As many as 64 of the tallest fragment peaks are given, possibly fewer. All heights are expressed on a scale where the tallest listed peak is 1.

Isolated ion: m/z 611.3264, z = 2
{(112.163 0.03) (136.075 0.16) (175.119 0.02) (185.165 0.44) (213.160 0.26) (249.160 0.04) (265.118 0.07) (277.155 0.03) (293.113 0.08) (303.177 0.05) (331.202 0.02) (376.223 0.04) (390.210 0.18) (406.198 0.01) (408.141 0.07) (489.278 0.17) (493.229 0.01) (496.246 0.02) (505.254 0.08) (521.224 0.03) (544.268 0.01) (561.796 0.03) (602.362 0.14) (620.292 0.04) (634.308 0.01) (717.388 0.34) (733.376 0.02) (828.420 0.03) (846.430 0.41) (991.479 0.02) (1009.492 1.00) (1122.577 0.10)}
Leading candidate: VLYEDLVSGAR
How sure: 0.99
Modifications: none; Chemical formula: C54H88N14O18; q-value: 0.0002; Neutral mass: 1220.638 Da
Ion assignments: 136.075 [imm Y] | 175.119 [y_1] | 185.165 [a_2] | 213.160 [b_2] | 249.160 [internal LY-CO] | 265.118 [internal YE-CO] | 277.155 [internal LY] | 293.113 [internal YE] | 303.177 [y_3] | 376.223 [b_3] | 390.210 [y_4] | 406.198 [internal LYE] | 408.141 [internal YED] | 489.278 [y_5] | 496.246 [y_9-H2O(2+)] | 505.254 [y_9(2+)] | 521.224 [internal LYED] | 561.796 [y_10(2+)] | 602.362 [y_6] | 620.292 [b_5] | 717.388 [y_7] | 733.376 [b_6] | 828.420 [y_8-H2O] | 846.430 [y_8] | 991.479 [y_9-H2O] | 1009.492 [y_9] | 1122.577 [y_10]

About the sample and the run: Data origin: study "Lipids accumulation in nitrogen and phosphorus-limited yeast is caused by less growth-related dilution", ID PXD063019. Species listed for the study: Yarrowia lipolytica and Rhodotorula toruloides. The sample: strain: IFO0880; material: cells; method: label-free data-dependent acquisition, Orbitrap Fusion Lumos. Protease used: trypsin. Spectra were acquired by HCD fragmentation.